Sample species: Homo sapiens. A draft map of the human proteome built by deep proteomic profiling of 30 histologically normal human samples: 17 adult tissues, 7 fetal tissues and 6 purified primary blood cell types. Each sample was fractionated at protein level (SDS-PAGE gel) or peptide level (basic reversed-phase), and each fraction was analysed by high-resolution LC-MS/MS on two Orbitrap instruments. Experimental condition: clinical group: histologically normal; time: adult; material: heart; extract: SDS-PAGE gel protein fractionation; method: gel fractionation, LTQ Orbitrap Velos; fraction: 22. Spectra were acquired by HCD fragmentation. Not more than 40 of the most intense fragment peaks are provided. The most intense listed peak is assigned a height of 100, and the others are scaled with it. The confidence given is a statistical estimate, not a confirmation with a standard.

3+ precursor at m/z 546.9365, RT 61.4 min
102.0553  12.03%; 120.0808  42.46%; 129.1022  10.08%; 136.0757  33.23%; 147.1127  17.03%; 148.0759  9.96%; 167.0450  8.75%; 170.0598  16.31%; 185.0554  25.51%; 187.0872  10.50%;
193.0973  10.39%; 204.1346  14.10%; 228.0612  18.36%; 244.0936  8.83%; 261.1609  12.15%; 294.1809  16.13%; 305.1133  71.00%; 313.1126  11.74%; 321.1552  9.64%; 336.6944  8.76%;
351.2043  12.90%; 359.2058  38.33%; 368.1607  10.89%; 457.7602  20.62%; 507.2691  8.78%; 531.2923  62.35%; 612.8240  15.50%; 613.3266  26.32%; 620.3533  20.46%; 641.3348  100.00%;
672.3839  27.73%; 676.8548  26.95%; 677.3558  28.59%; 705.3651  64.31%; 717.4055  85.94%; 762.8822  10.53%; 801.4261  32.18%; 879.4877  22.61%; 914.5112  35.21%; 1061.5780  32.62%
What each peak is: 204.1346 -> y2+, 351.2043 -> y3+, 672.3839 -> y6+, 336.6944 -> y6++, 801.4261 -> y7+, 914.5112 -> y8+, 457.7602 -> y8++, 1061.5780 -> y9+, 531.2923 -> y9++, 612.8240 -> y10++, 641.3348 -> y11++, 676.8548 -> y12++, 705.3651 -> y13++, 762.8822 -> y14++, 244.0936 -> int. N(+0.98)GA, 261.1609 -> int. FL, 368.1607 -> int. GYF, 102.0553 -> imm E, 120.0808 -> imm F, 136.0757 -> imm Y, 677.3558 -> y12++ M+1
Sequence: NN(+0.98)GAGYFLEHLAFKG
Conf.: very likely, 95%
Theoretical neutral mass: 1637.7838 Da | Error: +2.4 ppm | Intensity explained: 58% | From protein: Cytochrome b-c1 complex subunit 1, mitochondrial (UQCRC1, P31930) | Residues whose order the peaks leave open: H10-A12, K14-G15